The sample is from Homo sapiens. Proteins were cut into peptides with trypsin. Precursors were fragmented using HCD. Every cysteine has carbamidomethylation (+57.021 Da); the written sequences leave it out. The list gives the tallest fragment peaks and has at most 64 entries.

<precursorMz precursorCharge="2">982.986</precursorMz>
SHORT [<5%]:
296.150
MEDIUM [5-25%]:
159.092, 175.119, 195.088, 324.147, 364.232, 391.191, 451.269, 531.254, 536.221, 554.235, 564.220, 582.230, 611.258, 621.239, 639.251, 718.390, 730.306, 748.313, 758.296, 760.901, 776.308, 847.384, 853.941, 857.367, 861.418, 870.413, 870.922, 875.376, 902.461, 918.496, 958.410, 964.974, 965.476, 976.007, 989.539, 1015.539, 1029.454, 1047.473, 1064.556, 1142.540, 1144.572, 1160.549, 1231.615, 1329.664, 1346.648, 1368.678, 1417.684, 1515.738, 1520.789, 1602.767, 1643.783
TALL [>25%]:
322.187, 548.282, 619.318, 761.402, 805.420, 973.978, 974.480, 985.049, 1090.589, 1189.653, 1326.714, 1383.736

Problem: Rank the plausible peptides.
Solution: EEWHGHVTALSVAPEFR, probability 0.99

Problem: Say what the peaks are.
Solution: p-H2O 2+ M+1 974.480 | p-H2O 2+ 973.978 | y13 1383.736 | y10 1090.589 | y4 548.282 | y11 1189.653 | y2 322.187 | y7 805.420 | y12 1326.714 | y14 2+ M+1 761.402 | y5 619.318 | y14 2+ 760.901 | y15 2+ 853.941 | b6 776.308 | b7 875.376 | y8 918.496 | b4 582.230 | y9 989.539 | b5 639.251 | y1 175.119 | a6 748.313 | a4 554.235 | b13 1417.684 | internal-HG 195.088 | imm. W 159.092 | y4-NH3 531.254 | b10 1160.549 | a7 847.384 | b6-H2O 758.296 | internal-WH 324.147 | y6 718.390 | b8-H2O 958.410 | b9 1047.473 | b15 1643.783 | b12 1346.648 | b4-H2O 564.220 | b5-H2O 621.239 | b9-H2O 1029.454 | y14 1520.789 | b10-H2O 1142.540 | a5 611.258 | b7-H2O 857.367 | internal-WH-CO 296.150

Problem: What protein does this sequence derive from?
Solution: N-alpha-acetyltransferase 20 (NAA20, P61599), residues 68 to 84.

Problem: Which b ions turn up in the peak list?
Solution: b4, b5, b6, b7, b9, b10, b12, b13 and b15.

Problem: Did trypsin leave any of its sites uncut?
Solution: No.